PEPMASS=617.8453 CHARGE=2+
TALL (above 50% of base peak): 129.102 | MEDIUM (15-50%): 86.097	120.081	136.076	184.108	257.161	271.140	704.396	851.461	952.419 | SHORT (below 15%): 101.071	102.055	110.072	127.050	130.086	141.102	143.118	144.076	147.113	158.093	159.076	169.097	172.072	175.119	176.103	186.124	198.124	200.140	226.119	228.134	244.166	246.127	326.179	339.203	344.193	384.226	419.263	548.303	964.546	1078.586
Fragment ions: 147.11 (y(1)), 419.26 (y(4)), 548.30 (y(5)), 704.40 (y(7)), 851.46 (y(8)), 964.55 (y(9)), 1078.59 (y(10)), 271.14 (b(2)), 384.23 (b(3)), 130.09 (y(1)-17), 129.10 (a(1)), 186.12 (internal GK), 200.14 (internal NI-28), 228.13 (internal NI), 86.10 (imm L/I), 102.06 (imm E), 120.08 (imm F)
Assignment: (+57.02)-VNIFGVESGKK
How sure: 85%
Could also be: another sequence or form (confidence 15%)
PTMs: carbamidomethylation on the N-terminus
Molecular formula: C55H91N15O17
Calculated mass: 1233.6717 Da
Error: +3.5 ppm
Intensity explained: 63%
Bonds covered: 7 of 10
Protein: Superkiller complex protein 8 (SKIC8, Q9GZS3)
Taxon: Homo sapiens
Order not fixed by the main ion series: G5-V6, S8-K10

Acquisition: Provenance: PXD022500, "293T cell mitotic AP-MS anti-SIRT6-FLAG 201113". The sample originates from Homo sapiens. The sample: strain: HEK293T; material: cells; treatment: paclitaxel (mitotic arrest); time: mitosis; medium: DMEM with 10% fetal bovine serum; extract: anti-FLAG immunoprecipitation, in-gel digest. Digested with trypsin. Precursors were fragmented using HCD; instrument: Q Exactive HF.